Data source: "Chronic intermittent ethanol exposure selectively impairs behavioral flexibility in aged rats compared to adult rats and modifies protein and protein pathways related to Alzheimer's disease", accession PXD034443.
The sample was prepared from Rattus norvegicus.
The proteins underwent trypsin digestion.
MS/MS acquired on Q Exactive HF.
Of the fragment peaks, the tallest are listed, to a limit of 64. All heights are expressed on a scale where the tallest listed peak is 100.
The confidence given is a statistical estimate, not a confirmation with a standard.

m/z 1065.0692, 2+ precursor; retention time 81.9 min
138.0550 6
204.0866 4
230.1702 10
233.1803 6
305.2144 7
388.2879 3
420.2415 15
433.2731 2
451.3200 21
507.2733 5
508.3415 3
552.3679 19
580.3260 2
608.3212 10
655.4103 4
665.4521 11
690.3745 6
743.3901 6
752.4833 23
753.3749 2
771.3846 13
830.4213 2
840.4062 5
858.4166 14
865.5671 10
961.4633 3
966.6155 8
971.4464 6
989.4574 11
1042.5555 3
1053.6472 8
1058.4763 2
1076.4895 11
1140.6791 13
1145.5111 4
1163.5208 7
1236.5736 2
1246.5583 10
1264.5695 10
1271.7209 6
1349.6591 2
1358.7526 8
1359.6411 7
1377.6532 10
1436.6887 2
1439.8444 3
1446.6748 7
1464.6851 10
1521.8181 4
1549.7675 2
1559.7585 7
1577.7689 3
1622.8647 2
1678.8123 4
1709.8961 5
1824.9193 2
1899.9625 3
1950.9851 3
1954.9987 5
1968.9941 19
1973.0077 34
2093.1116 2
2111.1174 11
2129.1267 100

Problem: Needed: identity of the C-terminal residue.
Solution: Lysine, symbol K.

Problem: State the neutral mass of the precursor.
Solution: Using (m/z − 1.00728) × 2, the mass is 2128.124 Da.

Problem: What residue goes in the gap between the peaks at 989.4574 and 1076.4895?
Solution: The gap comes to 87.0321. The residue that fits is serine (S), residue mass 87.0320.

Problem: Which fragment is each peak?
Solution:
p 2129.1267
y4 752.4833
y1 451.3200
y2 552.3679
b1 420.2415
b5 858.4166
y8 1140.6791
b4 771.3846
y3 665.4521
b7 1076.4895
b6 989.4574
b11 1464.6851
b9-H2O 1246.5583
y5 865.5671
b9 1264.5695
b10 1377.6532
b3 608.3212
y10 1358.7526
y7 1053.6472
y6 966.6155
cleaved tag 305.2144
b10-H2O 1359.6411
b12-H2O 1559.7585
b8 1163.5208
b11-H2O 1446.6748
b6-H2O 971.4464
y9 1271.7209
a4 743.3901
y13 1709.8961
b2 507.2733
b5-H2O 840.4062
b8-H2O 1145.5111
b13 1678.8123
y11 1521.8181
b12 1577.7689
a6 961.4633
a3 580.3260
b4-H2O 753.3749
a5 830.4213
b7-H2O 1058.4763
y12 1622.8647
a10 1349.6591
a9 1236.5736
a12 1549.7675
a11 1436.6887

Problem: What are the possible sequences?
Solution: [TMTpro]-DSTYSMSSTLSLTK[TMTpro]
Match probability: 99%

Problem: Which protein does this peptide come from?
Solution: Ig kappa chain C region, A allele (P01836), residues 62 to 75 (other genes whose proteins hold it: 4).

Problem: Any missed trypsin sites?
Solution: It has none.